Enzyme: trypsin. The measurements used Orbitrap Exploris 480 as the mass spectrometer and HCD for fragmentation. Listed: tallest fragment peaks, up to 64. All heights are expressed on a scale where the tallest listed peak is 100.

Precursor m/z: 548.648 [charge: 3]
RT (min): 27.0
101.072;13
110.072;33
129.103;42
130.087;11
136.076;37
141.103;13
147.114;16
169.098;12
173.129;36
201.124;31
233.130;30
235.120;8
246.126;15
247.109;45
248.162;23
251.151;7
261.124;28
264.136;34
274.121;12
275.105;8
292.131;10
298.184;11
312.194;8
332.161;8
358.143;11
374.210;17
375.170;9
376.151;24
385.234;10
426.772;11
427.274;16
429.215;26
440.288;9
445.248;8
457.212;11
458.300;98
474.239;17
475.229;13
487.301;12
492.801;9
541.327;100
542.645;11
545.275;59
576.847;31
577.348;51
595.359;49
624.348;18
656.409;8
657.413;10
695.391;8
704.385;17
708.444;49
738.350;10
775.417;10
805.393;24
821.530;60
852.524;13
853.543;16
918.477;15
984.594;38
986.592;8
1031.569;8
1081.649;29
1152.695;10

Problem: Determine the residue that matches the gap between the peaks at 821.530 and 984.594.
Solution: A residue mass of 163.063, that of tyrosine (Y), matches the observed gap of 163.064.

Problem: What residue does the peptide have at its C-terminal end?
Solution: It is lysine (K).

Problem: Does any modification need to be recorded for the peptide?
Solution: None to report.

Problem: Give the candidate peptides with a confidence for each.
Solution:
1. QYTVAPYLIHPLTK, 0.99

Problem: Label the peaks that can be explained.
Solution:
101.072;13 a1
110.072;33 immonium H
129.103;42 y1-H2O
130.087;11 y1-NH3
136.076;37 immonium Y
141.103;13 internal AP-CO
147.114;16 y1
169.098;12 internal AP
173.129;36 internal TV-CO
201.124;31 internal TV
233.130;30 internal PY-CO
235.120;8 internal HP
246.126;15 unknown
247.109;45 unknown
248.162;23 y2
251.151;7 internal IH
261.124;28 internal PY
264.136;34 a2
274.121;12 b2-H2O
275.105;8 b2-NH3
292.131;10 b2
298.184;11 y5(2+)
312.194;8 internal PLT
332.161;8 internal APY
358.143;11 unknown
374.210;17 internal PYL
375.170;9 b3-H2O
376.151;24 b3-NH3
385.234;10 unknown
426.772;11 unknown
427.274;16 unknown
429.215;26 unknown
440.288;9 y4-H2O
445.248;8 internal APYL
457.212;11 unknown
458.300;98 y4
474.239;17 b4-H2O
475.229;13 unknown
487.301;12 unknown
492.801;9 y8(2+)
541.327;100 y9(2+)
542.645;11 p-H2O(3+)
545.275;59 b5-H2O
576.847;31 y10(2+)
577.348;51 y5-H2O
595.359;49 y5
624.348;18 unknown
656.409;8 unknown
657.413;10 unknown
695.391;8 unknown
704.385;17 unknown
708.444;49 y6
738.350;10 unknown
775.417;10 unknown
805.393;24 b7-H2O
821.530;60 y7
852.524;13 unknown
853.543;16 unknown
918.477;15 b8-H2O
984.594;38 y8
986.592;8 unknown
1031.569;8 b9-H2O
1081.649;29 y9
1152.695;10 y10